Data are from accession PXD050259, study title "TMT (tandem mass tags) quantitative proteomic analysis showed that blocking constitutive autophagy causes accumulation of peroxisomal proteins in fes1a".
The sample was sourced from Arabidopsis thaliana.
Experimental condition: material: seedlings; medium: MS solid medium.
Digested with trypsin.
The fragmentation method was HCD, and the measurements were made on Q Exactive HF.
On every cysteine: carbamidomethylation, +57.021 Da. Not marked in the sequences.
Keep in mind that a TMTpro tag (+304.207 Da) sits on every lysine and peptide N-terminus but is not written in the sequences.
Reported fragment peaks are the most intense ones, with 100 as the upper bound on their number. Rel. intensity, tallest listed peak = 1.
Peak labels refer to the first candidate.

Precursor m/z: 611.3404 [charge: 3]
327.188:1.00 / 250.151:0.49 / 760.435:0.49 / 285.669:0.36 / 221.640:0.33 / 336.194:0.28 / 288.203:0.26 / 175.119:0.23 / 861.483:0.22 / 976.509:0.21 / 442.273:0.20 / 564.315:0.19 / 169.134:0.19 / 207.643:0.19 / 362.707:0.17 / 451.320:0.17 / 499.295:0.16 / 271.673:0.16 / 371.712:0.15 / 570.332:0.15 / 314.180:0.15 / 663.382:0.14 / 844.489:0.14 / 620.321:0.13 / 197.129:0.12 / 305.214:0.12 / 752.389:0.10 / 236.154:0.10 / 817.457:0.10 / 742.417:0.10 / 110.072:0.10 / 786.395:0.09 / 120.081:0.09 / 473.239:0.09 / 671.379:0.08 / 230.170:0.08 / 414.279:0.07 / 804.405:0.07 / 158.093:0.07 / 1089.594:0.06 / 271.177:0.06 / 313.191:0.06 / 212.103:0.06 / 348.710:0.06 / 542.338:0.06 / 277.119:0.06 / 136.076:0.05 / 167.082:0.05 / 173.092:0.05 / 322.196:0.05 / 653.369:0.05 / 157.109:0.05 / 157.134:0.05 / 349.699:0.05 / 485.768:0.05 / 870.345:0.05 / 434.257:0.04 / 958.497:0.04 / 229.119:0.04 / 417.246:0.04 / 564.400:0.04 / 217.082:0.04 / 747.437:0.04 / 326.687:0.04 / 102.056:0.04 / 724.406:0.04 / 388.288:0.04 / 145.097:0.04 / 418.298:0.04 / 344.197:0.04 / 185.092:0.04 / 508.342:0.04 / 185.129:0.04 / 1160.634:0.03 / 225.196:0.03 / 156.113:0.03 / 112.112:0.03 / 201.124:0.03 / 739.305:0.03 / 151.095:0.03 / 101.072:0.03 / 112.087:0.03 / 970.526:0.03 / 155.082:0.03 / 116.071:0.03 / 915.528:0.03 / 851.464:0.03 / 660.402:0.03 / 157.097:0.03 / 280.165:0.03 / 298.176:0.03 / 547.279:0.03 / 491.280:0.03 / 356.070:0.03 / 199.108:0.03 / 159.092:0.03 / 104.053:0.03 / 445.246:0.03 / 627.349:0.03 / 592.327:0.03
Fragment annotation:
y1	175.119
y6	660.402
y7	747.437
y8	844.489
y9	915.528
y13 2+	671.379
b1	434.257
b2	491.280
b3	620.321
b5	804.405
y1-H2O	157.109
y1-NH3	158.093
y6-NH3 2+	322.196
b5-H2O	786.395
b7-H2O	970.526
a3	592.327
Imm-E	102.056
Imm-R-NH3	112.087
cleaved tag	305.214
Call: EGEPSIAPSLTLTGR - highly likely
PTMs: only the fixed ones
Elemental formula: C73[13C]7H135N19[15N]2O27
Precursor error: -1.0 ppm
Explained intensity: 13%
Bond coverage: 9 of 14